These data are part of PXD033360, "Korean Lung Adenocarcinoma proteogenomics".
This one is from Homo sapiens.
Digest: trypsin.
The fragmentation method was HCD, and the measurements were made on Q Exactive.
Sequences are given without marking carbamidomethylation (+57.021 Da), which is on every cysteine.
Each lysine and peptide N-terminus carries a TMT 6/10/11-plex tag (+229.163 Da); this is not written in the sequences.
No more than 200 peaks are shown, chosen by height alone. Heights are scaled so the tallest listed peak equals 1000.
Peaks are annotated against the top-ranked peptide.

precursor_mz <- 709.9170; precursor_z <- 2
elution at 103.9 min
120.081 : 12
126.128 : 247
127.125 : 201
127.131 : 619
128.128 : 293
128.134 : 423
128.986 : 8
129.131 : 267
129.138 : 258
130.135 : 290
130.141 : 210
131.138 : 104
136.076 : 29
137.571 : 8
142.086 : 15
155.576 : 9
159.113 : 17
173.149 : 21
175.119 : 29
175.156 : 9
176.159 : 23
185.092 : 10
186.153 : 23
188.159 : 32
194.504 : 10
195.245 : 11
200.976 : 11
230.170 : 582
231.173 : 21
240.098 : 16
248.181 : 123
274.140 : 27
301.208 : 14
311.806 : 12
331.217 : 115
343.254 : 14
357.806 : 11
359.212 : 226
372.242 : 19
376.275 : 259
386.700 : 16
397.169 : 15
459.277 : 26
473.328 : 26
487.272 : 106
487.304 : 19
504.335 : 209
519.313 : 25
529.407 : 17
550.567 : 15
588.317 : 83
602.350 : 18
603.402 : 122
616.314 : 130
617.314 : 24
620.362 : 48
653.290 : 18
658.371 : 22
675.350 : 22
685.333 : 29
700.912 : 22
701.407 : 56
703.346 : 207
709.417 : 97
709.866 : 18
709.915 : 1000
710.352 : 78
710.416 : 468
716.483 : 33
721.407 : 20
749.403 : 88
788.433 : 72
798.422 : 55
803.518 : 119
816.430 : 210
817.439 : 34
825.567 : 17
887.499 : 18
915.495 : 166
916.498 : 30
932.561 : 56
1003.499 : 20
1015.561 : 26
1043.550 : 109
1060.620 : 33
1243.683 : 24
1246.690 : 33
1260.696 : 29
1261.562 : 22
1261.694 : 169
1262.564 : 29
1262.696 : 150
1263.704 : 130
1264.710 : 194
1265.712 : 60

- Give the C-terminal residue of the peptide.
  It is lysine (K).

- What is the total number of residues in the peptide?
  Residue count: 8.

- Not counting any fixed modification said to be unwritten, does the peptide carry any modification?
  No reportable modification.

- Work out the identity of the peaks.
    376.275 y1
  504.335 y2
  603.402 y3
  716.483 y4
  803.518 y5
  932.561 y6
  1060.620 y7
  359.212 b1
  487.272 b2
  616.314 b3
  703.346 b4
  816.430 b5
  915.495 b6
  1043.550 b7
  487.304 y2-NH3
  685.333 b4-H2O
  798.422 b5-H2O
  331.217 a1
  459.277 a2
  588.317 a3
  675.350 a4
  788.433 a5
  887.499 a6
  1015.561 a7
  700.912 precursor-H2O 2+
  701.407 precursor-NH3 2+
  709.915 precursor 2+
  230.170 whole tag
  126.128 tag reporter
  127.125 tag reporter
  127.131 tag reporter
  128.128 tag reporter
  128.134 tag reporter
  129.131 tag reporter
  129.138 tag reporter
  130.135 tag reporter
  130.141 tag reporter
  131.138 tag reporter
  231.173 whole tag isotope
  617.314 b3 isotope
  710.416 precursor 2+ isotope
  817.439 b5 isotope
  916.498 b6 isotope

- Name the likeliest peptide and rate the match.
  EQESLVQK [very strong]